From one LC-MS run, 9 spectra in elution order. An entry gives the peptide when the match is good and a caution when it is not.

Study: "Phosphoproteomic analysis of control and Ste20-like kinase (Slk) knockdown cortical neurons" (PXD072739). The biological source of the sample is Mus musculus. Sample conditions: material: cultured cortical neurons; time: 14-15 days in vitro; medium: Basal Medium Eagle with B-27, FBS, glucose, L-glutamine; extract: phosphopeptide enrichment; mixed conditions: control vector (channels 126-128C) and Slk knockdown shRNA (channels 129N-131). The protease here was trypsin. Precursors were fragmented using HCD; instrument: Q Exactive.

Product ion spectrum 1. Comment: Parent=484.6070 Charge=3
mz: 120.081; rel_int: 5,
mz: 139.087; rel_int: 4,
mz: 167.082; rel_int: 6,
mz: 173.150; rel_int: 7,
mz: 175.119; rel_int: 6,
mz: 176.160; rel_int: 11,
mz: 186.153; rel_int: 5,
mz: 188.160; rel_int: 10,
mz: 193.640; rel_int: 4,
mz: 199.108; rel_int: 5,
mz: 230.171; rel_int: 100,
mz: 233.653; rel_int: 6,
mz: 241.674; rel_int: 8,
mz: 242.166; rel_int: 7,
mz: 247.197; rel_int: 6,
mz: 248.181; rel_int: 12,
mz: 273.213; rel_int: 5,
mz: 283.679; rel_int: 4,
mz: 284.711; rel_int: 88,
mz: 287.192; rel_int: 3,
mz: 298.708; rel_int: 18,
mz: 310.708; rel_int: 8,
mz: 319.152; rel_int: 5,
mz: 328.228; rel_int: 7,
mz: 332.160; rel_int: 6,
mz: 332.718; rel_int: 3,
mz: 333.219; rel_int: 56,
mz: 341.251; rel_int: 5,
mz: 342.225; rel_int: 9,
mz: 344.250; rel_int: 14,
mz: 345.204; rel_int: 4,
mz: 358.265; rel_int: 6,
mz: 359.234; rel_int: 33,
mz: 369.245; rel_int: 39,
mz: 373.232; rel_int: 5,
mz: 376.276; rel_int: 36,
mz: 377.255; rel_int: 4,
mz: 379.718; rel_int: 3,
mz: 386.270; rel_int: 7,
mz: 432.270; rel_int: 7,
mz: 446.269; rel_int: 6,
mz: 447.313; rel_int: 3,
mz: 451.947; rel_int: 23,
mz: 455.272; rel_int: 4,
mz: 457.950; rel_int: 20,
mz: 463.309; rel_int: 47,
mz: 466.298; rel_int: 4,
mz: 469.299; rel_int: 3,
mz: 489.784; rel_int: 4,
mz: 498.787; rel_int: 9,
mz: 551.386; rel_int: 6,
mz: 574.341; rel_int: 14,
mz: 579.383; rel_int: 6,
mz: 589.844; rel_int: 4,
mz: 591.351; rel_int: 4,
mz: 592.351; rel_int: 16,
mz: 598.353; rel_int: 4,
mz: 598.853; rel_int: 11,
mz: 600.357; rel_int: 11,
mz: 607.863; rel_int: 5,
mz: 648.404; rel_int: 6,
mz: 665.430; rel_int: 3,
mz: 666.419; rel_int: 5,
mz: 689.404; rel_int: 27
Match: (tmt)-RPIS(ph)PSEK(tmt)
Match confidence: 55%
Competing matches: (tmt)-RPIPS(ph)SEK(tmt) (prob. 15%)
These differ by one swap of neighbours.
Interpreted peaks for the first candidate:
193.640 → b1++
230.171 → tag ion
233.653 → b2-NH3++
242.166 → b2++
298.708 → b3++
333.219 → b4-H3PO4++
345.204 → y4++
358.265 → y1-H2O
376.276 → y1
379.718 → y5-H3PO4++
386.270 → b1
451.947 → precursor-H3PO4+++
466.298 → b2-NH3
489.784 → b7-H3PO4++
574.341 → y3-H2O
579.383 → b3-NH3
592.351 → y3
665.430 → b4-H3PO4
689.404 → y4

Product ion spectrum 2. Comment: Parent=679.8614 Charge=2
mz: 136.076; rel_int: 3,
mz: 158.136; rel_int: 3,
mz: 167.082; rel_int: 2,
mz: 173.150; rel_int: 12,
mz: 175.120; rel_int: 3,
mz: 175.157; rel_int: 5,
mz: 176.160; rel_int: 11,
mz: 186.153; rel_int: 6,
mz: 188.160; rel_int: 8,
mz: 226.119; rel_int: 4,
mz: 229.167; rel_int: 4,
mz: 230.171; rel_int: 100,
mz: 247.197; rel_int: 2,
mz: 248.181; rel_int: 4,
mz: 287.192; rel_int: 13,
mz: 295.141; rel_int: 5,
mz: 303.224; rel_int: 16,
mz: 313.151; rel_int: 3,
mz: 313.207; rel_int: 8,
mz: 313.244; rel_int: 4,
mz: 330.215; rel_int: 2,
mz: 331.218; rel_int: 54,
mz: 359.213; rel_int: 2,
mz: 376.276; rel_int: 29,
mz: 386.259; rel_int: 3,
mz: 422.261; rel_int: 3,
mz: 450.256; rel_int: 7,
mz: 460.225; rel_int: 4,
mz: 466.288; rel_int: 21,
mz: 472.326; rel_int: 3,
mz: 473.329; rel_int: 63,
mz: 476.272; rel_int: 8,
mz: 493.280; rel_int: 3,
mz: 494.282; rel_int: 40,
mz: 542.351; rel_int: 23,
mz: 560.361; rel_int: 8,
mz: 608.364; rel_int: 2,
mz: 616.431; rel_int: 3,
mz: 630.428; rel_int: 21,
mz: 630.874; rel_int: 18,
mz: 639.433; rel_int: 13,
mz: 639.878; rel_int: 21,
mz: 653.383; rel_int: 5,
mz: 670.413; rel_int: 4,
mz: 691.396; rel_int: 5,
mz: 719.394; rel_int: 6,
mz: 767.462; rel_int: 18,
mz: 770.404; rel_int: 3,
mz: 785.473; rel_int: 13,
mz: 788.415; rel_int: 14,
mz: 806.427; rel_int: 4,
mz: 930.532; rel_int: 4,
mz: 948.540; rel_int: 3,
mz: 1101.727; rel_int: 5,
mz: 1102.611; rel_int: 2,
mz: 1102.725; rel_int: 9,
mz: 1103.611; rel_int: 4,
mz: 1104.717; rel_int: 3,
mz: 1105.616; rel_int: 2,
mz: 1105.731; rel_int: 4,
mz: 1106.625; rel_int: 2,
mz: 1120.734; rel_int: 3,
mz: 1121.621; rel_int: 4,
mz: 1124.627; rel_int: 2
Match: (tmt)-TYPQS(ph)PK(tmt)
Match confidence: 99%
Competing matches: none in contention
Interpreted peaks:
136.076 → Imm-Y
226.119 → int. PQ
230.171 → tag ion
303.224 → a1
331.218 → b1
376.276 → y1
466.288 → a2
473.329 → y2
476.272 → b2-H2O
494.282 → b2
542.351 → y3-H3PO4
630.874 → precursor-H3PO4++
670.413 → y4-H3PO4
691.396 → a4
719.394 → b4
767.462 → y5-H3PO4
788.415 → b5-H3PO4
930.532 → y6-H3PO4

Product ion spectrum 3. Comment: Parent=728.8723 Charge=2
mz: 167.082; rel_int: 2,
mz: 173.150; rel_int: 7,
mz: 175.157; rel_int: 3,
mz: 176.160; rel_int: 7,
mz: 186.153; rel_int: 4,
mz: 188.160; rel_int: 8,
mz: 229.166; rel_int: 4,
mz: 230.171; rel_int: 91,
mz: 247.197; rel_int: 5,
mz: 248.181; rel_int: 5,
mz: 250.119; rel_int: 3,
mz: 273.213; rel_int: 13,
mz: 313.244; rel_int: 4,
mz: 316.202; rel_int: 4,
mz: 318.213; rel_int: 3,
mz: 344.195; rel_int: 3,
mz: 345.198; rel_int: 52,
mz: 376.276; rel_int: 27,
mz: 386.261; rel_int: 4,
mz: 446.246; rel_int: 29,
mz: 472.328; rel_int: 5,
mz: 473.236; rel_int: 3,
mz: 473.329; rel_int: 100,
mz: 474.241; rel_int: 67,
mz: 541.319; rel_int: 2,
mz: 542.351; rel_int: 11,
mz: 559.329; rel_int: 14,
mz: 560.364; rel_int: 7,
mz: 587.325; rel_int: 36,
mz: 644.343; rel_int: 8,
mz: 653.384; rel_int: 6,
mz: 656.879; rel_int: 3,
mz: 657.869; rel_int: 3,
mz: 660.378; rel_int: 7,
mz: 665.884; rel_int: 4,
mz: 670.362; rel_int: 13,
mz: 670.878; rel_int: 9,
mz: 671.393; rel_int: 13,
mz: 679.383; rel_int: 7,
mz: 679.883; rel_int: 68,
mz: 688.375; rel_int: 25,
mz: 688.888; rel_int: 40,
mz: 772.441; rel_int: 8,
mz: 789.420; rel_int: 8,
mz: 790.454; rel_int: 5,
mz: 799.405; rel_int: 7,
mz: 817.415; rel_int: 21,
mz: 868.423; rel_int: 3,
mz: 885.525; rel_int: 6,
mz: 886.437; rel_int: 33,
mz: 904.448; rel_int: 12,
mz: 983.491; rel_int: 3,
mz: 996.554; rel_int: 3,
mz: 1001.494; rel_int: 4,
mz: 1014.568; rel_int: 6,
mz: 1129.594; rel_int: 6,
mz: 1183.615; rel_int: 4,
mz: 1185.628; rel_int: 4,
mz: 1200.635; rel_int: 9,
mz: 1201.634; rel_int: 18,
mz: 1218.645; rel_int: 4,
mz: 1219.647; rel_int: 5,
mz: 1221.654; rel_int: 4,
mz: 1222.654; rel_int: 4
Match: (tmt)-DELTES(ph)PK(tmt)
Match confidence: 99%
Competing matches: none in contention
Interpreted peaks:
230.171 → tag ion
345.198 → b1
376.276 → y1
446.246 → a2
473.329 → y2
474.241 → b2
542.351 → y3-H3PO4
559.329 → a3
587.325 → b3
660.378 → a4
670.362 → b4-H2O
671.393 → y4-H3PO4
679.883 → precursor-H3PO4++
688.375 → b4
772.441 → y5-H3PO4
789.420 → a5
799.405 → b5-H2O
817.415 → b5
885.525 → y6-H3PO4
886.437 → b6-H3PO4
1014.568 → y7-H3PO4

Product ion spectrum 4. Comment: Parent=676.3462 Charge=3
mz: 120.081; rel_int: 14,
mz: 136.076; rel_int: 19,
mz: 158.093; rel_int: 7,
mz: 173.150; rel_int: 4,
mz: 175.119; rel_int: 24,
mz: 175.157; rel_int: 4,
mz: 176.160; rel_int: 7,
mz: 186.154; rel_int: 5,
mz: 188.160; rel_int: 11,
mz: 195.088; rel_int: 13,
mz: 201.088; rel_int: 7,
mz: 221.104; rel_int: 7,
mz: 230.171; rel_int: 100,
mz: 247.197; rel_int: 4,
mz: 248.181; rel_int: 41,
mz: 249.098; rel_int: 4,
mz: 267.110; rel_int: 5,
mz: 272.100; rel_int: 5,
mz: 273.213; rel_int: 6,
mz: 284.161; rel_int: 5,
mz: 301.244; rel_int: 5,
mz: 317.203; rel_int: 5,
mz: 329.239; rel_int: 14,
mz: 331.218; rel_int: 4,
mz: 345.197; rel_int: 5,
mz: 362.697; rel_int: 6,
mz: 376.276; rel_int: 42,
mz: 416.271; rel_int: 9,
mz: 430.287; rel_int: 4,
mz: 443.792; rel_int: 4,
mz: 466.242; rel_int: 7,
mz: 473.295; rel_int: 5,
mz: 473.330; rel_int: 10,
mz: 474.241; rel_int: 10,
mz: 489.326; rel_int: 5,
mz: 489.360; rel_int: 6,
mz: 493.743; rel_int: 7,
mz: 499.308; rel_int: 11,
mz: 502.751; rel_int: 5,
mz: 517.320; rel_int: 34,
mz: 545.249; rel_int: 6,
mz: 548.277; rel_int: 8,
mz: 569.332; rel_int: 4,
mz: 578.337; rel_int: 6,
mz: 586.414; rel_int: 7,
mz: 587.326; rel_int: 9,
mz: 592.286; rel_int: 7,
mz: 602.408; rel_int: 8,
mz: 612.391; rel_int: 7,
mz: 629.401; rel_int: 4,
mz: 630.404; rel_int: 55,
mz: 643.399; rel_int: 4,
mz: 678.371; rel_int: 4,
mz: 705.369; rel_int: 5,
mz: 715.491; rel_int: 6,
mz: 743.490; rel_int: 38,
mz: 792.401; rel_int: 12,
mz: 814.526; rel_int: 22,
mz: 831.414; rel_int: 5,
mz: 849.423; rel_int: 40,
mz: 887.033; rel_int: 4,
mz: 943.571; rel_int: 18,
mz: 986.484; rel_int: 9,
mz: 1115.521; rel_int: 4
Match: (tmt)-VSTLLAEHGSLGS(ph)GAYR
Match confidence: 95%
Competing matches: none in contention
Interpreted peaks:
136.076 → Imm-Y
158.093 → y1-NH3
175.119 → y1
195.088 → int. HG
201.088 → int. AE
230.171 → tag ion
249.098 → int. EH-H2O
267.110 → int. EH
301.244 → a1
329.239 → b1
416.271 → b2
466.242 → y4
489.326 → a3
493.743 → y10-H3PO4++
499.308 → b3-H2O
517.320 → b3
569.332 → b9++
592.286 → y6-H3PO4
602.408 → a4
612.391 → b4-H2O
630.404 → b4
705.369 → y7-H3PO4
715.491 → a5
743.490 → b5
792.401 → y8-H3PO4
814.526 → b6
849.423 → y9-H3PO4
943.571 → b7
986.484 → y10-H3PO4
1115.521 → y11-H3PO4

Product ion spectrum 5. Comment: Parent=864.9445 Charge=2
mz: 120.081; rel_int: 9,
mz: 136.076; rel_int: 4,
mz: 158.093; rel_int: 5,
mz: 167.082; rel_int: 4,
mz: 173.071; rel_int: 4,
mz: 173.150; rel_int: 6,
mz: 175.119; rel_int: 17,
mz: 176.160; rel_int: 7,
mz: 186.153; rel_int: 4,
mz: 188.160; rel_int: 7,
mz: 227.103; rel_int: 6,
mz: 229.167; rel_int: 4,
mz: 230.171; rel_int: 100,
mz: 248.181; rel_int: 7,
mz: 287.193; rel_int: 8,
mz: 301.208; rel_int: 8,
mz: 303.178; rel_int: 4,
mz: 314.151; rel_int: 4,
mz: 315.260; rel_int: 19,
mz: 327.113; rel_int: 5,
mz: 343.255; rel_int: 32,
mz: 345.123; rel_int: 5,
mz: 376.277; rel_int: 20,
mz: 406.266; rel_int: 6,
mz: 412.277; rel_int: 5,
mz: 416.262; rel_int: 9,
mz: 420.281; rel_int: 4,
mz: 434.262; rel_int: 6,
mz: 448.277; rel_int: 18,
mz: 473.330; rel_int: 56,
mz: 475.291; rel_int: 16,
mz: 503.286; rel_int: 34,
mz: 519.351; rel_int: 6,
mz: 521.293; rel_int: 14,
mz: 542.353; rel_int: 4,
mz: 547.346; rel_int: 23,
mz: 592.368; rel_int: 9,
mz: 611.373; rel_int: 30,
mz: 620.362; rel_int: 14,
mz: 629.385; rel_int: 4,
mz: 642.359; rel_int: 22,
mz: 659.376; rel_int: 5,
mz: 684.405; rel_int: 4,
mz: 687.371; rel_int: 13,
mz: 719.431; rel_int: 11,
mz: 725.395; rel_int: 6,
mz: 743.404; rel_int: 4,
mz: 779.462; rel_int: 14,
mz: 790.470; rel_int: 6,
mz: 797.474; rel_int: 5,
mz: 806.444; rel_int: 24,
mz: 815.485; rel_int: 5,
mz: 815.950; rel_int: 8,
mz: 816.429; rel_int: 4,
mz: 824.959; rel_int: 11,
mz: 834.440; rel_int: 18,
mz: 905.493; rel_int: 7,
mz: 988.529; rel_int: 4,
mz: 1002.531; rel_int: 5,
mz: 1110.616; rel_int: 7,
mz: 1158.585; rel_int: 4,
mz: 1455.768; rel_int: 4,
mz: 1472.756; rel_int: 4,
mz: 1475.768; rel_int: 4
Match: (tmt)-LC(cam)PSFPASS(ph)PK(tmt)
Match confidence: 95%
Competing matches: none in contention
Interpreted peaks:
120.081 → Imm-F
230.171 → tag ion
315.260 → a1
327.113 → int. C(cam)PS-H2O
343.255 → b1
345.123 → int. C(cam)PS
376.277 → y1
473.330 → y2
475.291 → a2
503.286 → b2
542.353 → y3-H3PO4
629.385 → y4-H3PO4
659.376 → a4
687.371 → b4
797.474 → y6-H3PO4
806.444 → a5
815.950 → precursor-H3PO4++
816.429 → b5-H2O
834.440 → b5
1002.531 → b7
1158.585 → b9-H3PO4

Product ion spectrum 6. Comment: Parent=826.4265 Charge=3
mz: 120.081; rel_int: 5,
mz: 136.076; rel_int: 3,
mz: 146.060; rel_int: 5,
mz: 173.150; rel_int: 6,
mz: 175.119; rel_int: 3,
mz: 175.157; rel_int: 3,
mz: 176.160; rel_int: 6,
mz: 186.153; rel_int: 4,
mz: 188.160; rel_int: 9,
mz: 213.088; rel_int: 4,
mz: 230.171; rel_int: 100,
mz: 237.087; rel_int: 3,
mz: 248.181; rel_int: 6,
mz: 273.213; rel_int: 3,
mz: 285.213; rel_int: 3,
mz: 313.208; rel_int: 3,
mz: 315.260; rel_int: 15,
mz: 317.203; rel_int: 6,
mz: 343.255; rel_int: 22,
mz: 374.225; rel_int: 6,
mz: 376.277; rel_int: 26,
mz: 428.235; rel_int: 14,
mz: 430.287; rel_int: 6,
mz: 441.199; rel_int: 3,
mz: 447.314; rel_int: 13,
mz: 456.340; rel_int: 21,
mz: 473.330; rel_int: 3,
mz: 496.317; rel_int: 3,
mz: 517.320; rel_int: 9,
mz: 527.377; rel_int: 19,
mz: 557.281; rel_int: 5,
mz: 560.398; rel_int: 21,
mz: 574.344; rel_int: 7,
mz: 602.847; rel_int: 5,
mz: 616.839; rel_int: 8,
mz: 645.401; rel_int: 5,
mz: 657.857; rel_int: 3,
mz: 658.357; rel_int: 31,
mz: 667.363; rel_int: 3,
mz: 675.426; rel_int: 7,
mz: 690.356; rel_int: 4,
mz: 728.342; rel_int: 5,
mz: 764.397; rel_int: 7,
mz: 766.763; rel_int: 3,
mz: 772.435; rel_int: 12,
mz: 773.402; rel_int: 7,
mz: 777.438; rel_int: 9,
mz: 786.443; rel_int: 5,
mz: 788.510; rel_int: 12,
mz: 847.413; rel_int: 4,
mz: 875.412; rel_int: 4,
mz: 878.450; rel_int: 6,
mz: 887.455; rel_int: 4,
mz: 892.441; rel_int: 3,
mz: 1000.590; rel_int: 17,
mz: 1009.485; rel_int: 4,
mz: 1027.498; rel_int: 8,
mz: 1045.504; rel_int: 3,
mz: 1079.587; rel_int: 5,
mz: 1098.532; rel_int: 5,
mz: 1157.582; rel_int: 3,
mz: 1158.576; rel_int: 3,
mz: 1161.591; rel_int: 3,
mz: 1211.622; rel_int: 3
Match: (tmt)-M(ox)DEGNFK(tmt)T(ph)PDIDLAK(tmt)
Match confidence: 90%
Competing matches: none in contention
Interpreted peaks:
120.081 → Imm-F
230.171 → tag ion
376.277 → y1
428.235 → b2-CH4SO
430.287 → y2-NH3
447.314 → y2
557.281 → b3-CH4SO
560.398 → y3
675.426 → y4
690.356 → b8-H3PO4++
728.342 → b5-CH4SO
788.510 → y5
875.412 → b6-CH4SO
1000.590 → y7

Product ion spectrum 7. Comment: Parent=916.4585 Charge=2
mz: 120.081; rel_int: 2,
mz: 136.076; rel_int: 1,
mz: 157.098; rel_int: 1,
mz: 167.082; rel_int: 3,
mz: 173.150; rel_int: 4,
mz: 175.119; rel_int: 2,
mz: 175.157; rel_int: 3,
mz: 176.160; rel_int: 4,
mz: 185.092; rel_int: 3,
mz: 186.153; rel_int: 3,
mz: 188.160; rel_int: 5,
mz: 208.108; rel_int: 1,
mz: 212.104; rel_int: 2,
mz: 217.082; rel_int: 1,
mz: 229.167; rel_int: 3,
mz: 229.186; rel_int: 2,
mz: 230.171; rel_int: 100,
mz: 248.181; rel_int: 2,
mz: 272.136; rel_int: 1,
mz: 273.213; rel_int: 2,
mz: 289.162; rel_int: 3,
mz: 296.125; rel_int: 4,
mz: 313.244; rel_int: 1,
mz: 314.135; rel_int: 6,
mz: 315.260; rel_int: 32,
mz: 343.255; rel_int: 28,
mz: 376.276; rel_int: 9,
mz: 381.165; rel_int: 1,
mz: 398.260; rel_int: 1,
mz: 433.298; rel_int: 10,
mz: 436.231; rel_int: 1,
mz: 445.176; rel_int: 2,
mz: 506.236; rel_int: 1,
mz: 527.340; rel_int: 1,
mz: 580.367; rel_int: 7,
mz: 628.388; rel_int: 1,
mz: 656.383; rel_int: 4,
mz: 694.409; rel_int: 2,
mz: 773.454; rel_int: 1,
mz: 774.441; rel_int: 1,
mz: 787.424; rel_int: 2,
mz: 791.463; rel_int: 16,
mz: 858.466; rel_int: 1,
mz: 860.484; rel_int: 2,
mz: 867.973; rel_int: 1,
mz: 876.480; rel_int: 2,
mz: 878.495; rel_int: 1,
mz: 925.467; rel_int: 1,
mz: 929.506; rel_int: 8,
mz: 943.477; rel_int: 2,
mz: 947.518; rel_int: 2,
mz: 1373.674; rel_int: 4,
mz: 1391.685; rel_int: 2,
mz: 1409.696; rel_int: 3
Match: (tmt)-IPSEMS(ph)SPNFGK(tmt)
Match confidence: 65%
Competing matches: (tmt)-IPSEMSS(ph)PNFGK(tmt) (prob. 30%)
The fragments leave the site open.
Interpreted peaks for the first candidate:
120.081 → Imm-F
230.171 → tag ion
296.125 → int. PSE-H2O
314.135 → int. PSE
315.260 → a1
343.255 → b1
376.276 → y1
433.298 → y2
445.176 → int. PSEM
527.340 → b3
580.367 → y3
628.388 → a4
656.383 → b4
694.409 → y4
774.441 → y5-NH3
787.424 → b5
791.463 → y5
860.484 → y6-H2O
878.495 → y6
943.477 → b7-H3PO4
947.518 → y7-H3PO4
1391.685 → y11-H3PO4

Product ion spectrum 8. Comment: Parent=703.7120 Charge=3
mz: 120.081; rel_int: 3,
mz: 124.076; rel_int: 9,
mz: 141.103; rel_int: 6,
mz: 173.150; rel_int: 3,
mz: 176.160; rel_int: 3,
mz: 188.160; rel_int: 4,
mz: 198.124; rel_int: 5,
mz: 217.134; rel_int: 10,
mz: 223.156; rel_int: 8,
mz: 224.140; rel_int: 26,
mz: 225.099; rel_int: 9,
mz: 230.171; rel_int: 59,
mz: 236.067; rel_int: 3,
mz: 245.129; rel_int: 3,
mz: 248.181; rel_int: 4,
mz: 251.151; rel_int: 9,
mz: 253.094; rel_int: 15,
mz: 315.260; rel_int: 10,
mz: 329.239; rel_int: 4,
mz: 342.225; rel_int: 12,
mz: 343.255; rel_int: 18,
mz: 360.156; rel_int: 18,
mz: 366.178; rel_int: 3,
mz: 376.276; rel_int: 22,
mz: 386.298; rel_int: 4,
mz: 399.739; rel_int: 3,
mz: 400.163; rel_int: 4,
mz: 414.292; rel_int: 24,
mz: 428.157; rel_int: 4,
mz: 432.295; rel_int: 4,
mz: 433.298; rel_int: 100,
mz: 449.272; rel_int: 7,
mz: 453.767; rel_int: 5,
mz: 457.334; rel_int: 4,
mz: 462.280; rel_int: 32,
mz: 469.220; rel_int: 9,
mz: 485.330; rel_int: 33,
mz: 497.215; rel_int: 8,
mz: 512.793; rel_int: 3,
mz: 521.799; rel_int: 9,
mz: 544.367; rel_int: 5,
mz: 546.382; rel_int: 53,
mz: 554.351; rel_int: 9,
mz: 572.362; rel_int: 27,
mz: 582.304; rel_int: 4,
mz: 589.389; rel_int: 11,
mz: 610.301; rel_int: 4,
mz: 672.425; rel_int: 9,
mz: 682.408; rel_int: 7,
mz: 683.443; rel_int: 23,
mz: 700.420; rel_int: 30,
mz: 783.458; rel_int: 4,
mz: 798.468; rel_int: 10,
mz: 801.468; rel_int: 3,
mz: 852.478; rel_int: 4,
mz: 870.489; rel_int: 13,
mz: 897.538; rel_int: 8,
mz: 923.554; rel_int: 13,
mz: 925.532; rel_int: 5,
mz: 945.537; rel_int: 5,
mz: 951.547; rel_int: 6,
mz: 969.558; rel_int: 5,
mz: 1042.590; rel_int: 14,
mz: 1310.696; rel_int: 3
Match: (tmt)-LAASQTS(ph)VPFDHLGK(tmt)
Match confidence: 95%
Competing matches: none in contention
Interpreted peaks:
120.081 → Imm-F
217.134 → int. PF-CO
223.156 → int. HL-CO
225.099 → int. DH-CO
230.171 → tag ion
245.129 → int. PF
251.151 → int. HL
253.094 → int. DH
315.260 → a1
342.225 → y4++
343.255 → b1
360.156 → int. PFD
366.178 → int. DHL
376.276 → y1
386.298 → a2
399.739 → y5++
400.163 → int. FDH
414.292 → b2
433.298 → y2
457.334 → a3
485.330 → b3
497.215 → int. PFDH
512.793 → y7-H2O++
521.799 → y7++
544.367 → a4
546.382 → y3
554.351 → b4-H2O
572.362 → b4
610.301 → int. PFDHL
672.425 → a5
682.408 → b5-H2O
683.443 → y4
700.420 → b5
783.458 → b6-H2O
798.468 → y5
801.468 → b6
870.489 → b7-H3PO4
945.537 → y6
969.558 → b8-H3PO4
1042.590 → y7

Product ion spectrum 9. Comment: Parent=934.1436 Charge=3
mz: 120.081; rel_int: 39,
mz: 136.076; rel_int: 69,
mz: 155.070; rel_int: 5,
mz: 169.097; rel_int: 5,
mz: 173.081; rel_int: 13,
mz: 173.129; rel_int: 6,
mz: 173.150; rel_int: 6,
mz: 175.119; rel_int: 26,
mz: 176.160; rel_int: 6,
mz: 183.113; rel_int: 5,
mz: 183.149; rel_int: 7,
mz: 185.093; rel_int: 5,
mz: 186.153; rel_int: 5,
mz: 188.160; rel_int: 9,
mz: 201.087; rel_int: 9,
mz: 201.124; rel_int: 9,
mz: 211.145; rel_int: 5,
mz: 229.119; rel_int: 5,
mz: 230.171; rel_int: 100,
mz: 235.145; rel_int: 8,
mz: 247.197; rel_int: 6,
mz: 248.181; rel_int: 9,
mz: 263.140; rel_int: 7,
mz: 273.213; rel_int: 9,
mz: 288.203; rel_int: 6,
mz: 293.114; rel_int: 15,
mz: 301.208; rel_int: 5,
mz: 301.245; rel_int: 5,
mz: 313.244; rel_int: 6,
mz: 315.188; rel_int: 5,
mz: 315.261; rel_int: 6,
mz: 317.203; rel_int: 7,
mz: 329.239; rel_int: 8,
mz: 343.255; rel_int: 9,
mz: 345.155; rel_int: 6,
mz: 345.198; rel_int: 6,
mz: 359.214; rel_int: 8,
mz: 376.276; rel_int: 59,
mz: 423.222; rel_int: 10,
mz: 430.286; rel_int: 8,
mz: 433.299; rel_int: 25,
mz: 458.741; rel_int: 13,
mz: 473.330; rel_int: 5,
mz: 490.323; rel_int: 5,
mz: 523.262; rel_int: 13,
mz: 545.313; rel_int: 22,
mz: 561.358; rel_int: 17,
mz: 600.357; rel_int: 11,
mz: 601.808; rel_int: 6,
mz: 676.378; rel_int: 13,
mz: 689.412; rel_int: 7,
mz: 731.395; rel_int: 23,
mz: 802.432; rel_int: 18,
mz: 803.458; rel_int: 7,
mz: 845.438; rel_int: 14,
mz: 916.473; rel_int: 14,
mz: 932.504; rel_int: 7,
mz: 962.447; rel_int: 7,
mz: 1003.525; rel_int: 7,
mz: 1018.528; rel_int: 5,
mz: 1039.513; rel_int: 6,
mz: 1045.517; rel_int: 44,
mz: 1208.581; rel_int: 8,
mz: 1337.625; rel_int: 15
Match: (tmt)-SLDWNAEYEVYVVAENQQGK(tmt)
Match confidence: 99%
Competing matches: none in contention
Interpreted peaks:
136.076 → Imm-Y
201.087 → int. AE
201.124 → int. LD-CO
229.119 → int. LD
230.171 → tag ion
235.145 → int. VY-CO
263.140 → int. VY
293.114 → int. EY
317.203 → b1
376.276 → y1
430.286 → b2
433.299 → y2
545.313 → b3
561.358 → y3
689.412 → y4
731.395 → b4
803.458 → y5
845.438 → b5
916.473 → b6
932.504 → y6
1045.517 → b7
1208.581 → b8
1337.625 → b9